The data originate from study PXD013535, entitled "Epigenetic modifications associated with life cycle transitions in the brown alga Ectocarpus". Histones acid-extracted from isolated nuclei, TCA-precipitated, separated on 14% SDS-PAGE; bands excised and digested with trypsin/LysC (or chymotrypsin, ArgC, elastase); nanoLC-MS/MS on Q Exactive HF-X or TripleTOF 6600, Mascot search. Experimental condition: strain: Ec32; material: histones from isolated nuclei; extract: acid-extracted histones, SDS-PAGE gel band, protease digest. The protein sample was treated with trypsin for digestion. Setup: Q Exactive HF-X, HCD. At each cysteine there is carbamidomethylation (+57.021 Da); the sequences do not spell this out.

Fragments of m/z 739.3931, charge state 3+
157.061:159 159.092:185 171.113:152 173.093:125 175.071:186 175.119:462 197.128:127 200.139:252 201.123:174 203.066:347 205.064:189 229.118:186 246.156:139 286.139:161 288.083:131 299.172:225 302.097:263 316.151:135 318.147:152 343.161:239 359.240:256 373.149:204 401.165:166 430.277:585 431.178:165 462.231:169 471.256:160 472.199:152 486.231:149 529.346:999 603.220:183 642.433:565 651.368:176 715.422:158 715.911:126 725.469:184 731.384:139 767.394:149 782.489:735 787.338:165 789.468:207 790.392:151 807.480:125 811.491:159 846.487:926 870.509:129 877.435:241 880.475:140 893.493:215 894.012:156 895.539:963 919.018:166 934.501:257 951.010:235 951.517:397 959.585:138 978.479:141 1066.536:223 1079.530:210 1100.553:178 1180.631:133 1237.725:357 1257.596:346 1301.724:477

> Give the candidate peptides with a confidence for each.
SDLDGDLAKPSSAIGM[Oxidation]IVAALR [very strong, 99%]

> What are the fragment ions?
y1 at 175.119 | y3 at 359.240 | y4 at 430.277 | y5 at 529.346 | y6 at 642.433 | y7 at 789.468 | y8 at 846.487 | y13 at 1301.724 | y13++ at 651.368 | y16++ at 807.480 | y18++ at 893.493 | y19++ at 951.010 | b2 at 203.066 | b3 at 316.151 | b4 at 431.178 | b6 at 603.220 | b13 at 1257.596 | y7-CH4SO at 725.469 | y8-CH4SO at 782.489 | y13-CH4SO at 1237.725 | y19-CH4SO++ at 919.018 | a2 at 175.071 | int(IG) at 171.113 | int(AK) at 200.139 | int(DL-CO) at 201.123 | int(GM[Oxidation]) at 205.064 | int(DL) at 229.118 | int(LDG) at 286.139 | int(DGD) at 288.083 | int(IGM[Oxidation]) at 318.147 | int(PSSA) at 343.161 | int(DLDG) at 401.165 | y19++ isotope at 951.517